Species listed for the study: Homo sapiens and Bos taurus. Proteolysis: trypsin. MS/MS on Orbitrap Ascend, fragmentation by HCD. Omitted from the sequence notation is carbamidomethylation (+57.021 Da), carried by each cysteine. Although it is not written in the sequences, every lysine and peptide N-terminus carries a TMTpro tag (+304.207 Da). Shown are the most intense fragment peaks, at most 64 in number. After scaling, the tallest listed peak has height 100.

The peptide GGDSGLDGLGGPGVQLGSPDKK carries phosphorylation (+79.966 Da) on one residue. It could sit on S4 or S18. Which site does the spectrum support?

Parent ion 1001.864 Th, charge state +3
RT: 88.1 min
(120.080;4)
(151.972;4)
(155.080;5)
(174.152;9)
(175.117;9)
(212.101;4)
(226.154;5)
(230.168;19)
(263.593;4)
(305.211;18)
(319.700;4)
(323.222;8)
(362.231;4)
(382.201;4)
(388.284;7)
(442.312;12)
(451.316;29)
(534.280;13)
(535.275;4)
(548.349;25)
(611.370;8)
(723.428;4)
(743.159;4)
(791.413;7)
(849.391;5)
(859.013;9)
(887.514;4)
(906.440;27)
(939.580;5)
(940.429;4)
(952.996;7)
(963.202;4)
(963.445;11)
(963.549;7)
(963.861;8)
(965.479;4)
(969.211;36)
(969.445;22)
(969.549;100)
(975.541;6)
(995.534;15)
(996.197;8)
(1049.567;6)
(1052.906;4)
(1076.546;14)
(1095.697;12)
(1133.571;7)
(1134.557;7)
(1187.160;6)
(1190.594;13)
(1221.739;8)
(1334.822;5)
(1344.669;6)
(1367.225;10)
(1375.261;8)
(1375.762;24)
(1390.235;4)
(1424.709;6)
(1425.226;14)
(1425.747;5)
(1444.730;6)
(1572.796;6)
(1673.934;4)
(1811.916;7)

It is on S18, making the peptide GGDSGLDGLGGPGVQLGS[+79.9663]PDKK. b7 at 906.440, b9 at 1076.546 and b11 at 1190.594 can be matched with the modification on S18, but not with it on S4.

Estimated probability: 99%
Fragment ions: 212.101 [int(GGP)], 305.211 [whole tag], 362.231 [b1], 442.312 [y2 2+], 451.316 [y1], 534.280 [b3], 548.349 [y4 2+], 611.370 [y6-H3PO4 2+], 791.413 [b6], 906.440 [b7], 963.445 [b8], 969.211 [prec-H3PO4 3+], 969.549 [prec-H3PO4 3+ isotope], 996.197 [prec-NH3 3+], 1049.567 [y15 2+], 1076.546 [b9], 1095.697 [y4], 1133.571 [b10], 1190.594 [b11], 1221.739 [y6-H3PO4], 1334.822 [y7-H3PO4], 1344.669 [b13]